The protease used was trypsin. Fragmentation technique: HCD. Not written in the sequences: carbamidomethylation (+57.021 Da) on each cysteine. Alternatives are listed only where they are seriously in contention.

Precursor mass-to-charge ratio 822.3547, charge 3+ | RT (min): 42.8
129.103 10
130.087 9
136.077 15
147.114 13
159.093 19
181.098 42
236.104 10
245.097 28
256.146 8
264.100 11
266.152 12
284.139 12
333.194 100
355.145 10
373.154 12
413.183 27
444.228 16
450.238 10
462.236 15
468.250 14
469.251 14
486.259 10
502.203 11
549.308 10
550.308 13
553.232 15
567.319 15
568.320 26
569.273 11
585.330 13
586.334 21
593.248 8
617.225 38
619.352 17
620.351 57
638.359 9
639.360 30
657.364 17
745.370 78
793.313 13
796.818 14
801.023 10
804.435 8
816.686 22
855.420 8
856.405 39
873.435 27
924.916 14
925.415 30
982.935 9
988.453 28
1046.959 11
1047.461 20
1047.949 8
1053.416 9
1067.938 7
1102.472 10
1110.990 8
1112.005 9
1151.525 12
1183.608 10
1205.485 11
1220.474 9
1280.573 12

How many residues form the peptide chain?
19 amino acid residues.

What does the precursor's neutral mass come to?
Subtract 1.00728 from the m/z and multiply the result by 3: 2464.042 Da.

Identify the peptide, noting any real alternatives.
M[+15.9949]PQEDERPADEYDQPWEWK (0.99)

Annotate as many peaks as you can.
129.103 y1-H2O+; 130.087 y1-NH3+; 136.077 imm Y; 147.114 y1+; 159.093 imm W; 181.098 b2-CH4SO+; 245.097 b2+; 256.146 internal PW-CO; 284.139 internal PW; 333.194 y2+; 355.145 b3-H2O+; 373.154 b3+; 413.183 internal PWE; 444.228 y3-H2O+; 462.236 y3+; 502.203 b4+; 553.232 b5-CH4SO+; 593.248 b10++; 617.225 b5+; 745.370 y5+; 796.818 b13++; 801.023 precursor-CH4SO+++; 816.686 precursor-NH3+++; 855.420 y6-H2O+; 856.405 y6-NH3+; 873.435 y6+; 924.916 y14++; 925.415 y14++ iso1; 988.453 y7+; 1046.959 y16++; 1047.461 y16++ iso1; 1053.416 b9-NH3+; 1102.472 y17-NH3++; 1110.990 y17++; 1151.525 y8+; 1280.573 y9+

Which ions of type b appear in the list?
b2, b3, b4, b5, b10 and b13.

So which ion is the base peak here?
Peak at m/z 333.194, assigned y2+: the last 2 residues (WK), charge 1+.

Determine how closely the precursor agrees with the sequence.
+5.9 ppm, based on a calculated m/z of 822.3499.